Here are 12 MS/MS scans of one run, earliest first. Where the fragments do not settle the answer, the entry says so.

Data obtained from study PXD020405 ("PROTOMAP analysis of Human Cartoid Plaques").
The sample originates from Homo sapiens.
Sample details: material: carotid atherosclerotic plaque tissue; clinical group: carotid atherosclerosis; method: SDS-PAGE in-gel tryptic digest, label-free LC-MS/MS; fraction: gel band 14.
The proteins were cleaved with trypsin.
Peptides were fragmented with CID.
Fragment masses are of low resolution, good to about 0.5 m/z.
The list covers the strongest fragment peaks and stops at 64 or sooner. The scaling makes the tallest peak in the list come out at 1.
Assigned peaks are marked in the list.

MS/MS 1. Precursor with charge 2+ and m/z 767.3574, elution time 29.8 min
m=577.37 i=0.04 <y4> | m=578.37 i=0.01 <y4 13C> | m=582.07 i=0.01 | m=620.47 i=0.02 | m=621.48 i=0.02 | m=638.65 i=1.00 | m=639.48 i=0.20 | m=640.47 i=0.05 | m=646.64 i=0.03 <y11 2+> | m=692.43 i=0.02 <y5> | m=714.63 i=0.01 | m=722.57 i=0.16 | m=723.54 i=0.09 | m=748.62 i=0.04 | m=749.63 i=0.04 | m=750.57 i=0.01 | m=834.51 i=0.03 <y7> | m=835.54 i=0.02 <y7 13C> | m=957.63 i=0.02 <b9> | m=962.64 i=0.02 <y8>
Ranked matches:
1. LEEAEKAADE(cam)SER (prob. 0.20)
2. LEEAEKAADESE(cam)R (prob. 0.20)
3. none of these (prob. 0.60)
Same sequence; the site is what is uncertain.

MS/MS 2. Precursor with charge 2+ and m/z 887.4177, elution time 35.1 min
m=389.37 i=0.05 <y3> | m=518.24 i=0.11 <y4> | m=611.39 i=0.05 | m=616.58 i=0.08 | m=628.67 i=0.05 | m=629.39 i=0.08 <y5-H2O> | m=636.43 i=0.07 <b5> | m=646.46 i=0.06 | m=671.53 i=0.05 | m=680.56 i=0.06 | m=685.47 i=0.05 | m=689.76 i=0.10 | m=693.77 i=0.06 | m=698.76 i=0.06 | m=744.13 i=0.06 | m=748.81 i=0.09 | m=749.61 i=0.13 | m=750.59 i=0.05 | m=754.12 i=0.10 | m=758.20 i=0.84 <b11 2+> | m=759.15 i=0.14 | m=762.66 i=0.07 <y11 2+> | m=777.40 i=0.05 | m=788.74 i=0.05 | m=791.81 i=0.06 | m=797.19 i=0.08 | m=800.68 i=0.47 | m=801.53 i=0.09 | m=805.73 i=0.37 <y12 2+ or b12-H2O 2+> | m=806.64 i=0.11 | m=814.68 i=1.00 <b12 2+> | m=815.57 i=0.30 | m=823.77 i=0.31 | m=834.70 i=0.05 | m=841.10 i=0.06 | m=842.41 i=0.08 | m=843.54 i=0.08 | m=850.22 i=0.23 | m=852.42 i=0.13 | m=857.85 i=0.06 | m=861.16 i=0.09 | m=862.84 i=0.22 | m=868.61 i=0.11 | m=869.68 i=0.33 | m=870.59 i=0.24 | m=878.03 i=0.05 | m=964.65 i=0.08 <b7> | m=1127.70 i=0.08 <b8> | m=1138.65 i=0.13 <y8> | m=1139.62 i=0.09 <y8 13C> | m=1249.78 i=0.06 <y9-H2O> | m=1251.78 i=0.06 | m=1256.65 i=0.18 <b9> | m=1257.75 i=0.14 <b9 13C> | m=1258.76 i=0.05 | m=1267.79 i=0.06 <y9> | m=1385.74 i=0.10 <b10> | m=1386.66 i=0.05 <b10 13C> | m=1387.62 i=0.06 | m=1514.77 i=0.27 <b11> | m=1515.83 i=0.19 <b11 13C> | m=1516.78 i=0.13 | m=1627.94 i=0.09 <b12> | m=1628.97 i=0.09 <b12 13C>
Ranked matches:
1. YSQKED(cam)RYEEEIK (prob. 0.60)
2. YSQKEDRYE(cam)EEIK (prob. 0.10)
3. none of these (prob. 0.30)
Same sequence; the site is what is uncertain.

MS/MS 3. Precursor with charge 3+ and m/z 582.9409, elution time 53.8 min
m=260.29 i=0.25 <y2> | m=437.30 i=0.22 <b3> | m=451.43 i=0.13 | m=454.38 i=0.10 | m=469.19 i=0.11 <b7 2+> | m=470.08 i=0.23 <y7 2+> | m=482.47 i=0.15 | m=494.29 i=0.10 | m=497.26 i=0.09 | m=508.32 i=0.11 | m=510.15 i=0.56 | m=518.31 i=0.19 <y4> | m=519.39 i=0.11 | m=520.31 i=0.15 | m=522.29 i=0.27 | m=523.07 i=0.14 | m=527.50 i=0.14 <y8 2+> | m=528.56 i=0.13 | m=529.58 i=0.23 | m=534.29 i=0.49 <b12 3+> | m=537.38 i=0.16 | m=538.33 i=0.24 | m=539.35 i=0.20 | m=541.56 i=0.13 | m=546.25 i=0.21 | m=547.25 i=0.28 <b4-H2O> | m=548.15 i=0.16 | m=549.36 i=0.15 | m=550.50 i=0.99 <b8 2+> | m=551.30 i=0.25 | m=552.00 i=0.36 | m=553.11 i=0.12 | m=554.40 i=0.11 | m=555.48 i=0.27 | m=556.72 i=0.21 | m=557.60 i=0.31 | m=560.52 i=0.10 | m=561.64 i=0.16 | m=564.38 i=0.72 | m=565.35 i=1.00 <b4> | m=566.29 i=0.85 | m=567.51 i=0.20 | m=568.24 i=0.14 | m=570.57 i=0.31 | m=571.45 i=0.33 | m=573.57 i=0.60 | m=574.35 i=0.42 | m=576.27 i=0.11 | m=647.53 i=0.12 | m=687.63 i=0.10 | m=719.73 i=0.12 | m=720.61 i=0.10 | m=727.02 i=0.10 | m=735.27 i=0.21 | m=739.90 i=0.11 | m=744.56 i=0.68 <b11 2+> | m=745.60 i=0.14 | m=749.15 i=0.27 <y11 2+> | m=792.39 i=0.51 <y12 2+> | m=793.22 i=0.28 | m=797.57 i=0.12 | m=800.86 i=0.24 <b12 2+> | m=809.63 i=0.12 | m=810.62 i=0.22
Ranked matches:
1. YSE(cam)KEDKYEEEIK (prob. 0.20)
2. YSEKED(cam)KYEEEIK (prob. 0.20)
3. YSEKE(cam)DKYEEEIK (prob. 0.15)
4. (cam)-YSEKEDKYEEEIK (prob. 0.10)
5. none of these (prob. 0.35)
Same sequence; the site is what is uncertain.

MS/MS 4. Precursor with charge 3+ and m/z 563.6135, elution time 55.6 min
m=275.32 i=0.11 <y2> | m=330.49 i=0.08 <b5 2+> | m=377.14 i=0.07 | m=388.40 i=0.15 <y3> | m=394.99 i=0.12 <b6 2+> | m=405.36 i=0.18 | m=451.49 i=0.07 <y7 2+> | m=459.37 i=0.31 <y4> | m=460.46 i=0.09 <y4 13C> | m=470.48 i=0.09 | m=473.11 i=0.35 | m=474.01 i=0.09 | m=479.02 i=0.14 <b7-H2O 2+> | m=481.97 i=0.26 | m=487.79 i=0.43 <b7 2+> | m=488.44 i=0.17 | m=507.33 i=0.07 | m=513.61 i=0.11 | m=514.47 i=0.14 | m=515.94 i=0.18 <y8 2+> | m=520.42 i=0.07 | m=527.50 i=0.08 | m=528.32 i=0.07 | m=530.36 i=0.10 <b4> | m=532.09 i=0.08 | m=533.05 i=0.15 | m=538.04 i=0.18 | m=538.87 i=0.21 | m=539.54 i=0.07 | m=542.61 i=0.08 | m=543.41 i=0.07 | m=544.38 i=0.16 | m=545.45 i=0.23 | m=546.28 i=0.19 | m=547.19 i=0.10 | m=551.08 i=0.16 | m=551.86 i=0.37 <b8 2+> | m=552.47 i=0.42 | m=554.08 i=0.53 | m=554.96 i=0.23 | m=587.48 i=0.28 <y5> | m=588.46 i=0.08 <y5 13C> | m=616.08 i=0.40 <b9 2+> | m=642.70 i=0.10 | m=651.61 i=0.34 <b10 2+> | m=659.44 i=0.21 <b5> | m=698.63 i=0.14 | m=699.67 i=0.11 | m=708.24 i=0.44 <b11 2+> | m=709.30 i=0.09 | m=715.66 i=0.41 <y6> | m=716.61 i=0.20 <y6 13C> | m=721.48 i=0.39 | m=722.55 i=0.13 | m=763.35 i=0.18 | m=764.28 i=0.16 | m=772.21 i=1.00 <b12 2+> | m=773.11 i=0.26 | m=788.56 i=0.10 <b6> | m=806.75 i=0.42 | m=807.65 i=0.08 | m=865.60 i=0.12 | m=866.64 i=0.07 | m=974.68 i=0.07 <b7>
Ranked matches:
1. C(cam)KQLEEE(cam)QQALQK (prob. 0.65)
2. C(cam)KQLEE(cam)EQQALQK (prob. 0.10)
3. none of these (prob. 0.25)
Same sequence; the site is what is uncertain.

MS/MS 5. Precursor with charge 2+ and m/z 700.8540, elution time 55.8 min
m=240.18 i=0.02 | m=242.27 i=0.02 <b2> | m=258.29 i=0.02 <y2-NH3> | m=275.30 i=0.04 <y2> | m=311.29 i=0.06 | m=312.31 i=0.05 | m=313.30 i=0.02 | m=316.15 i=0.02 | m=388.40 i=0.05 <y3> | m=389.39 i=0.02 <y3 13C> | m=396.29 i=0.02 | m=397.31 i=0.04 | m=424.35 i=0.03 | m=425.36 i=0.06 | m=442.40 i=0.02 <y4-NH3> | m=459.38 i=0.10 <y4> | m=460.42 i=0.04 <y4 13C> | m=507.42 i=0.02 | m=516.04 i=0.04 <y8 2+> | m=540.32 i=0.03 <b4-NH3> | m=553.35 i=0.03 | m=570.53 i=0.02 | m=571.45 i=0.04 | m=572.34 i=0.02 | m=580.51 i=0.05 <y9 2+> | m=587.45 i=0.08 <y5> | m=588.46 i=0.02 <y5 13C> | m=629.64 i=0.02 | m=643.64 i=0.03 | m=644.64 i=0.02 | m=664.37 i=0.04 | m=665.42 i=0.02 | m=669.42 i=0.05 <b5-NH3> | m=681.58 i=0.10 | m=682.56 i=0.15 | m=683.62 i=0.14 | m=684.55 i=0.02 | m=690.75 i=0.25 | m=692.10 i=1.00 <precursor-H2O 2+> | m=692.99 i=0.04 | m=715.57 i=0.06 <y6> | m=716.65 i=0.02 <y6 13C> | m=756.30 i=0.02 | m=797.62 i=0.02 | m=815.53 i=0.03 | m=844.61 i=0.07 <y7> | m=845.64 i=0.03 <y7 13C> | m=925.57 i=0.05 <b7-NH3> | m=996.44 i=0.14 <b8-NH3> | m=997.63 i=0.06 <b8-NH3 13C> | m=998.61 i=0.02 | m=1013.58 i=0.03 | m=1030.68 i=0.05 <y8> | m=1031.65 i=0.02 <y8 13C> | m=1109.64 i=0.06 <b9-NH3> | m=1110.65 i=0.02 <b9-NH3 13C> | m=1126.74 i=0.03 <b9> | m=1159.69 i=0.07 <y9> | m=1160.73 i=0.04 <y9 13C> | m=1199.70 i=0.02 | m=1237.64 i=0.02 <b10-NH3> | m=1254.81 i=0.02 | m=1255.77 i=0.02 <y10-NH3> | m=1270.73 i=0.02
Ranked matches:
1. QLEE(cam)EQQALQK (prob. 0.70)
2. QLE(cam)EEQQALQK (prob. 0.05)
3. none of these (prob. 0.25)
Same sequence; the site is what is uncertain.

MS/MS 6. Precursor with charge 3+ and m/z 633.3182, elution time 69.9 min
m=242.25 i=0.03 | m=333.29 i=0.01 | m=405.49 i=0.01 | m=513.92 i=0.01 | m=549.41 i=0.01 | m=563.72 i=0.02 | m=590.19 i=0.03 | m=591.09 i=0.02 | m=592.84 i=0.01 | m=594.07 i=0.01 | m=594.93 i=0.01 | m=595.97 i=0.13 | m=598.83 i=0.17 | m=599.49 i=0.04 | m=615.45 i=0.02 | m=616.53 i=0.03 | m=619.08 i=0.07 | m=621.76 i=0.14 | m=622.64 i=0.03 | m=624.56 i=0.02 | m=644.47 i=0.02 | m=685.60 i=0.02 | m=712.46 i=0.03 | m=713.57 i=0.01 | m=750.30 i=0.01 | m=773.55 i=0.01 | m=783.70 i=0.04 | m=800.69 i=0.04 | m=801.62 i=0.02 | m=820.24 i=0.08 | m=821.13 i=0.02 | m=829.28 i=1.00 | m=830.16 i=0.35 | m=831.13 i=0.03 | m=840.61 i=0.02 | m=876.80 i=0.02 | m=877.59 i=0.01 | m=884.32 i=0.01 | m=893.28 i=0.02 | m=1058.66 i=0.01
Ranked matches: no confident match

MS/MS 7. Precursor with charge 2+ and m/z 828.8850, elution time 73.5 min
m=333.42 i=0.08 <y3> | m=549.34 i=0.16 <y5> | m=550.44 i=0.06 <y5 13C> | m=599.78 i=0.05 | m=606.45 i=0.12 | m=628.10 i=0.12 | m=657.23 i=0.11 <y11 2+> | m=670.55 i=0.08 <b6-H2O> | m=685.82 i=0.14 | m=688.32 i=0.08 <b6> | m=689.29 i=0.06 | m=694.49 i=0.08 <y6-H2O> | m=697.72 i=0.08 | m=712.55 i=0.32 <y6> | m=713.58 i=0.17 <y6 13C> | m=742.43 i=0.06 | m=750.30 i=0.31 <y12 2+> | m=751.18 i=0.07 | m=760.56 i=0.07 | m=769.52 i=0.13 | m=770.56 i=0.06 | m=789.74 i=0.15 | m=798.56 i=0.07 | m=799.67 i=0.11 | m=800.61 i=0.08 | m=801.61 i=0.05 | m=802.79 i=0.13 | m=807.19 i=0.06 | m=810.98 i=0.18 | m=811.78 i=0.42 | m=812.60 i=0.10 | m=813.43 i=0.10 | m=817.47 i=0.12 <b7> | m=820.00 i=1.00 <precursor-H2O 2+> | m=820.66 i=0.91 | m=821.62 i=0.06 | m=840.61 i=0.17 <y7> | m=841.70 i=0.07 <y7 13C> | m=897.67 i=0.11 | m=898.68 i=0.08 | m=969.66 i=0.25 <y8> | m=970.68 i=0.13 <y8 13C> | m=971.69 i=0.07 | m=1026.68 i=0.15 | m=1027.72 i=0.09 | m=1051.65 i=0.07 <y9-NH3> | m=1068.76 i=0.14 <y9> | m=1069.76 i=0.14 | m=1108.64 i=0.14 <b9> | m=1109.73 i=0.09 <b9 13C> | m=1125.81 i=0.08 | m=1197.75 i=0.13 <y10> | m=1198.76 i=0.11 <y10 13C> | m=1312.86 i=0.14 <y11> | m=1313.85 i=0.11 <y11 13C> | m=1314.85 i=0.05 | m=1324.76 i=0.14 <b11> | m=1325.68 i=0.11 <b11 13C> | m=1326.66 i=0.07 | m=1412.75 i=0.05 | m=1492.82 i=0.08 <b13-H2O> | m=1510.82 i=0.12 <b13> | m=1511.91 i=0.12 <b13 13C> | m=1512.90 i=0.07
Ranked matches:
1. GTE(cam)DEVEKYSESVK (prob. 0.45)
2. GTED(cam)EVEKYSESVK (prob. 0.20)
3. none of these (prob. 0.35)
Same sequence; the site is what is uncertain.

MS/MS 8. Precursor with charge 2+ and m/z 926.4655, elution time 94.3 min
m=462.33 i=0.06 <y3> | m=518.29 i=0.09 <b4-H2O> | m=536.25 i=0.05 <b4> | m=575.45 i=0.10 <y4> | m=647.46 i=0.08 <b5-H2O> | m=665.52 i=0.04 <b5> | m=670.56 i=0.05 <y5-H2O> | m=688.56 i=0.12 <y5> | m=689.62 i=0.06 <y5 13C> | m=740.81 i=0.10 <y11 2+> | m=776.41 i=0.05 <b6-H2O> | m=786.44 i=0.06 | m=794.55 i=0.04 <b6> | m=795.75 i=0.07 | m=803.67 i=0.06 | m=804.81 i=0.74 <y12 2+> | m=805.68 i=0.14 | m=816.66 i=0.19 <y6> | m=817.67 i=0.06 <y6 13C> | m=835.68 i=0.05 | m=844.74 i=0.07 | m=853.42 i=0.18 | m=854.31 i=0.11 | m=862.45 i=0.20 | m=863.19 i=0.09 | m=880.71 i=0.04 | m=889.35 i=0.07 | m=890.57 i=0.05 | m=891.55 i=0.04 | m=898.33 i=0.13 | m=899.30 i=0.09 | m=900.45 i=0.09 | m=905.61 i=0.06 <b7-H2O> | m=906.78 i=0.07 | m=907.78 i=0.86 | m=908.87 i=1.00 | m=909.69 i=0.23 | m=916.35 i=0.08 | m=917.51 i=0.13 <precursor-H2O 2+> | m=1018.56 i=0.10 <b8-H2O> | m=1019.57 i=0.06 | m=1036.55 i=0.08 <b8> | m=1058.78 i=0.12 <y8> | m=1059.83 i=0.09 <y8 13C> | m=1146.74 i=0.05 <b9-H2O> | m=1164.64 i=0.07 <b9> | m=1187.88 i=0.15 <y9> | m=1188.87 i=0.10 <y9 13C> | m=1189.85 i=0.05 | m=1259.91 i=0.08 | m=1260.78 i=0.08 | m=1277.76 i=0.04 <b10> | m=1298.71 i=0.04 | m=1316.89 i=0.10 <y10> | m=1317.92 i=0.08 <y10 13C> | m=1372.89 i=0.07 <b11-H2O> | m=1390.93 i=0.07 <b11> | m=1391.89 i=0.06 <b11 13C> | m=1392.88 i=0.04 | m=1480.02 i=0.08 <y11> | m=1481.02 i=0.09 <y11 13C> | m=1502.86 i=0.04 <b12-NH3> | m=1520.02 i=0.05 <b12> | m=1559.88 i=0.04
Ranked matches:
1. EDKYEEEIKLLEE(cam)K (prob. 0.45)
2. EDKYEEEIKLLE(cam)EK (prob. 0.25)
3. none of these (prob. 0.30)
Same sequence; the site is what is uncertain.

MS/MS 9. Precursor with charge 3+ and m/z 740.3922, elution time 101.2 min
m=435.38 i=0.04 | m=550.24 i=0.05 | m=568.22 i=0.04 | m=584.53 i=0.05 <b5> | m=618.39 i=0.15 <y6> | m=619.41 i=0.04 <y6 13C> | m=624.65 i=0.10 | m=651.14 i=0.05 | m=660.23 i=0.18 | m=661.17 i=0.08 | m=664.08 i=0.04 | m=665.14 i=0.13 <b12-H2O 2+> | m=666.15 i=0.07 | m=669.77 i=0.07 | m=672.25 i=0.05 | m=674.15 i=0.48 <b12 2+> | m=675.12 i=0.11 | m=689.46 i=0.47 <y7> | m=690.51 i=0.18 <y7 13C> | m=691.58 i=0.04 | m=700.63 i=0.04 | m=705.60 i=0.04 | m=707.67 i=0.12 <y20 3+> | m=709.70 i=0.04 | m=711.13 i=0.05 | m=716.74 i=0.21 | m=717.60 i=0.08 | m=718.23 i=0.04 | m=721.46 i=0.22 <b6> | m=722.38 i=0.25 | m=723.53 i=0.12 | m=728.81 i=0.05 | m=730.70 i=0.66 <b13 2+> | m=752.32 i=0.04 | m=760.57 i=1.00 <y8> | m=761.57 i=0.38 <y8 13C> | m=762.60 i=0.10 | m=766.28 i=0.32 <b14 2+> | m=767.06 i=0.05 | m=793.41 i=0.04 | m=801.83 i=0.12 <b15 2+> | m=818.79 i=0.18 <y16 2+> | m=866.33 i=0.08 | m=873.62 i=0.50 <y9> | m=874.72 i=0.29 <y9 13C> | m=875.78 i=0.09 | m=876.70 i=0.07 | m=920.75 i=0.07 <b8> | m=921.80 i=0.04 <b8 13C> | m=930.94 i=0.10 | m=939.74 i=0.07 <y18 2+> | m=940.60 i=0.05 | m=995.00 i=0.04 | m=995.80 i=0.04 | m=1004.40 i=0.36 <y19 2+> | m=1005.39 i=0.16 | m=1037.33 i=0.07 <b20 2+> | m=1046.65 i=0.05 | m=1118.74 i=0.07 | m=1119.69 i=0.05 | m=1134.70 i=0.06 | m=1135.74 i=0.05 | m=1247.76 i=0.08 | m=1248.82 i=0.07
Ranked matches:
1. VLEELHKAED(-h2o)SLLAAEEAAAK (prob. 0.40)
2. VLEELHKAE(-h2o)DSLLAAEEAAAK (prob. 0.25)
3. VLEELHKAEDS(-h2o)LLAAEEAAAK (prob. 0.20)
4. none of these (prob. 0.15)
Same sequence; the site is what is uncertain.
From protein: Isoform 6 of Tropomyosin alpha-1 chain (TPM1, P09493-6)

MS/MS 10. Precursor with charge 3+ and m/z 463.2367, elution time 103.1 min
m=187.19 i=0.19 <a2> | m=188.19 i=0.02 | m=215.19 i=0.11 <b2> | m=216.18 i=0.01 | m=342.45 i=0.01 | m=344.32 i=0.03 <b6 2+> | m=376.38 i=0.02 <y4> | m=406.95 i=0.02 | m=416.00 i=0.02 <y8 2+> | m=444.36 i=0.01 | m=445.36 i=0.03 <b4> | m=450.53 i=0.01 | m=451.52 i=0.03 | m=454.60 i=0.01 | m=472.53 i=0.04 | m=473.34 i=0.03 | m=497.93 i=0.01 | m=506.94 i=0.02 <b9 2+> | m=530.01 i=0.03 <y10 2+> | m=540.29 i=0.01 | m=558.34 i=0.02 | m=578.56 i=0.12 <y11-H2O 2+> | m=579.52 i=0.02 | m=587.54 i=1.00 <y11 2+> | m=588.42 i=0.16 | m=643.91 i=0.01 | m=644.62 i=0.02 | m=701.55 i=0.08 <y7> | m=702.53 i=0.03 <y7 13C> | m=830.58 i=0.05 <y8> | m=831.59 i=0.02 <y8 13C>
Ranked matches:
1. TIDDLEET(-h2o)LASAK (prob. 0.55)
2. TIDDLEE(-h2o)TLASAK (prob. 0.25)
3. TIDDLE(-h2o)ETLASAK (prob. 0.05)
Same sequence; the site is what is uncertain.

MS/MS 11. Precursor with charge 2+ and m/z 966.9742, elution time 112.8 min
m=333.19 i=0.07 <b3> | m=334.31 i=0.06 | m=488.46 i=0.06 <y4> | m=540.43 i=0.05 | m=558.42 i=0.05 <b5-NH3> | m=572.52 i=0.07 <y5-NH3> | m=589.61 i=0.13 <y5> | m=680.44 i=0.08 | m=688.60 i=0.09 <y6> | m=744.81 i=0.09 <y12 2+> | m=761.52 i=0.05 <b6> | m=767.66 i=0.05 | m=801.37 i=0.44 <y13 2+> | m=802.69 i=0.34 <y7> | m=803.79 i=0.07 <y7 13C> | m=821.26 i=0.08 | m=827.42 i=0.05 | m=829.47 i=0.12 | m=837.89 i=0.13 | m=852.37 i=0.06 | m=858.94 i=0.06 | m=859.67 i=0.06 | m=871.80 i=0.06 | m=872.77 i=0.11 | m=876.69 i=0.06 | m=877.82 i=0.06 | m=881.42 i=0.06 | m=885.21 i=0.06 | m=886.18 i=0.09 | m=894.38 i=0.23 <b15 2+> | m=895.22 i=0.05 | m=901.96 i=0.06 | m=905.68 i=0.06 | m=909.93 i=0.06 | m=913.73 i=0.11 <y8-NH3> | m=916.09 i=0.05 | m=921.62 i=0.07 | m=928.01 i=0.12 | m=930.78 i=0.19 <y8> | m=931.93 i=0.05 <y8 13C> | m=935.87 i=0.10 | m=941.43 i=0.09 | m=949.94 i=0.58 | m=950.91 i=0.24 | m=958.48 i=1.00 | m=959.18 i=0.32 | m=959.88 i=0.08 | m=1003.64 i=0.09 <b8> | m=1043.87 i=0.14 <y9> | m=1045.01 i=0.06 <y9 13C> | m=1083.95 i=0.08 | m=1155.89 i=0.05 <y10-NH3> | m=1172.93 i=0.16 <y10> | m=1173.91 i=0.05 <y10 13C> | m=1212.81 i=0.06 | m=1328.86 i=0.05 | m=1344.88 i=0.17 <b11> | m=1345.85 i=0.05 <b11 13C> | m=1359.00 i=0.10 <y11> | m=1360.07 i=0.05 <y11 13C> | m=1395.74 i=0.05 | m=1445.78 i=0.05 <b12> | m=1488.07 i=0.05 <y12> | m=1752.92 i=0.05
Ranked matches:
1. C(cam)GDLEE(cam)ELKNVTNNLK (prob. 0.60)
2. C(cam)GDLE(cam)EELKNVTNNLK (prob. 0.10)
3. none of these (prob. 0.30)
Same sequence; the site is what is uncertain.

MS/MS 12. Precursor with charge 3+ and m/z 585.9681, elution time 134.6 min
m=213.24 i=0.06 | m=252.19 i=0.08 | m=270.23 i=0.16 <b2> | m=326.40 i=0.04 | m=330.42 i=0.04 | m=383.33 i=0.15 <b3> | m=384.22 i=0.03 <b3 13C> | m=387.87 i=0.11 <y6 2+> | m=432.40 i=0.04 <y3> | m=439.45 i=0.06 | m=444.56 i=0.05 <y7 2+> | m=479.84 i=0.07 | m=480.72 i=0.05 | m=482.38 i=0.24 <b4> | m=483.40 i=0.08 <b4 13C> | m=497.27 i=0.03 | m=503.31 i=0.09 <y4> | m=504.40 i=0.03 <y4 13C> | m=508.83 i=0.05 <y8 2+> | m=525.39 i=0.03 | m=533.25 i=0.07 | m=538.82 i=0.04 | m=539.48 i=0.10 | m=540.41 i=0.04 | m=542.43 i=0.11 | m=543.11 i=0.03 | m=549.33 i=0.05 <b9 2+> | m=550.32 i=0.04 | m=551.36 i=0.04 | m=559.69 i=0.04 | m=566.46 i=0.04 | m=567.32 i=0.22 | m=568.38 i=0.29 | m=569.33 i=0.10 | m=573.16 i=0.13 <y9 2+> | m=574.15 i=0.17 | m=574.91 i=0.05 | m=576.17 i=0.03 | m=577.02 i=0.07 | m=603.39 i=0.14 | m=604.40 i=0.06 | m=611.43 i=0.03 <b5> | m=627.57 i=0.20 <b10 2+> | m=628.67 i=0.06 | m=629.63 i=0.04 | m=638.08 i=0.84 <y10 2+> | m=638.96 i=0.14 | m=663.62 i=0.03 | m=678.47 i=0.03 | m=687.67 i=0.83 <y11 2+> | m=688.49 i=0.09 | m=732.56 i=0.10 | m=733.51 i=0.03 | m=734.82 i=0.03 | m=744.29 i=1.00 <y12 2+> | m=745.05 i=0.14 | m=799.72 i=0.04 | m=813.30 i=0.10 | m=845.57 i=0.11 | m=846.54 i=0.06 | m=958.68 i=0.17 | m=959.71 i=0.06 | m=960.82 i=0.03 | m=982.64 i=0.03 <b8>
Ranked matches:
1. (fo)-IQLVEEELDRAQER (prob. 0.90)
Bond coverage: 10 of 13